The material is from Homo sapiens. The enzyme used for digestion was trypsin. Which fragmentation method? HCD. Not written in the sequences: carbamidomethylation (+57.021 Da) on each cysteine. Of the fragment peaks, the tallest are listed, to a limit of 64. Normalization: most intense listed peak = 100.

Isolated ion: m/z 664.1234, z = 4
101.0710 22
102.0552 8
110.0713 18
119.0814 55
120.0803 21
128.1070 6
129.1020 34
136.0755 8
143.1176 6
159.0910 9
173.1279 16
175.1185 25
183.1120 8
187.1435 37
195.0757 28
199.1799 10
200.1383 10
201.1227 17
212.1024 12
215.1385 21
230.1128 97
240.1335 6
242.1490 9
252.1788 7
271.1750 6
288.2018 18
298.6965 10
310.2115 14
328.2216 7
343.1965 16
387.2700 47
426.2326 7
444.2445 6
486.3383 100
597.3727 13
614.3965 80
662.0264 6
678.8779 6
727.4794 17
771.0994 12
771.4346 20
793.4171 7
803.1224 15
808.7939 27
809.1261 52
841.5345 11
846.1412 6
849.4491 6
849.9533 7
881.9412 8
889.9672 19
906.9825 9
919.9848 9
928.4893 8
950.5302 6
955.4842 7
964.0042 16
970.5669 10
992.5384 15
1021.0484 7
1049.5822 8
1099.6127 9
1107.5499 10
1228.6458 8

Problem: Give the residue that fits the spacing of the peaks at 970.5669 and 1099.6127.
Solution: Between the peaks lies a gap of 129.0458, matching glutamate (E), for which the residue mass is 129.0426.

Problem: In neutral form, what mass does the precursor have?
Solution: In daltons, 2652.464, from (m/z − 1.00728) × 4.

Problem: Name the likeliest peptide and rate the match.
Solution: TQLTLIKQEIEKEEENLQVVLR
Chance of being right: 0.99

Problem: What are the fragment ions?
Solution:
imm Q 101.0710
imm E 102.0552
y1 175.1185
internal LT-CO 187.1435
b2-H2O 212.1024
internal LT 215.1385
b2 230.1128
internal QL 242.1490
y2-NH3 271.1750
y2 288.2018
internal LTL-H2O 310.2115
internal LTL 328.2216
b3 343.1965
y3 387.2700
b4-H2O 426.2326
b4 444.2445
y4 486.3383
y5-NH3 597.3727
y5 614.3965
y16³⁺ 662.0264
y11²⁺ 678.8779
y6 727.4794
y19³⁺ 771.0994
y19³⁺ 13C 771.4346
y20³⁺ 808.7939
y20³⁺ 13C 809.1261
b15²⁺ 906.9825
y15-NH3²⁺ 919.9848
y15²⁺ 928.4893
b16-NH3²⁺ 955.4842
b16²⁺ 964.0042
y8 970.5669
y16²⁺ 992.5384
y9 1099.6127
y10 1228.6458

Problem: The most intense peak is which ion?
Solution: Identity of m/z 486.3383: y4 - the last 4 residues (VVLR), charge 1+.

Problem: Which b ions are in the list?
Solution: b2, b3, b4, b15 and b16.

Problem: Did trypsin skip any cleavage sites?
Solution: After K7 and K12; 2 in total.

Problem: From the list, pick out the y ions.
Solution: y1, y2, y3, y4, y5, y6, y8, y9, y10, y11, y15, y16, y19 and y20.